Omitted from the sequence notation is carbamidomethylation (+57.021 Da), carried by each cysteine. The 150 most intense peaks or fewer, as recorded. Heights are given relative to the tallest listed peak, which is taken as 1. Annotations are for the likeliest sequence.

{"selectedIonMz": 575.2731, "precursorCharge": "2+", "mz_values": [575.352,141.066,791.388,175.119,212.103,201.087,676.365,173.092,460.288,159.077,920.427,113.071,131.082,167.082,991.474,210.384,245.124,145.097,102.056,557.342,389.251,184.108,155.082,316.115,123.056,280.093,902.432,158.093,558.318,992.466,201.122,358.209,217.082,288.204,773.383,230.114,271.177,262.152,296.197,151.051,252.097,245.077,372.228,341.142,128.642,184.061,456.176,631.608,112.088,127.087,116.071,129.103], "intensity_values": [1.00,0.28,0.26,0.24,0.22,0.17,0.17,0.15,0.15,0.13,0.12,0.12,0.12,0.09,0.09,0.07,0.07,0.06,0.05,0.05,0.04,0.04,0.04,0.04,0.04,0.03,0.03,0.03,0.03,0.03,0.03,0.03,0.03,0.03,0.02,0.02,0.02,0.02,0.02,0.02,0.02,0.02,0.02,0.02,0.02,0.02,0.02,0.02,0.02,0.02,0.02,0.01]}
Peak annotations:
immonium E	102.056
immonium R-NH3	112.088
a2+	131.082
b2-H2O+	141.066
TA-CO internal	145.097
TA-H2O internal	155.082
y1-NH3+	158.093
b2+	159.077
TA internal	173.092
y1+	175.119
AE internal	201.087
b3-H2O+	212.103
DT internal	217.082
b3+	230.114
ED internal	245.077
y2-NH3+	271.177
y2+	288.204
AED internal	316.115
y3-NH3+	372.228
y3+	389.251
b5-H2O+	456.176
y4+	460.288
y6+	676.365
y7-H2O+	773.383
y7+	791.388
y8+	920.427
y9+	991.474
Candidates, best first:
- GTAEDTDATIR (99%)
Elemental formula: C45H76N14O21
Calculated monoisotopic mass: 1148.5309 Da
Precursor error: +0.6 ppm
Share of listed intensity explained: 58%
Order not fixed by the main ion series: G1-T2, T6-D7

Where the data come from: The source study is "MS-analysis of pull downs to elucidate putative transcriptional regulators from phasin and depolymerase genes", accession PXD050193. Species: Cupriavidus necator H16. The sample: strain: Re2058/pCB113 (derived from H16); material: promoter pull-down eluate from crude protein extract; medium: mineral salts medium with canola oil and urea; treatment: promoter DNA pull-down. Proteins were digested with trypsin. The measurements were made on Q Exactive HF. Fragments with a clear isotope pattern were recalculated as singly charged ions.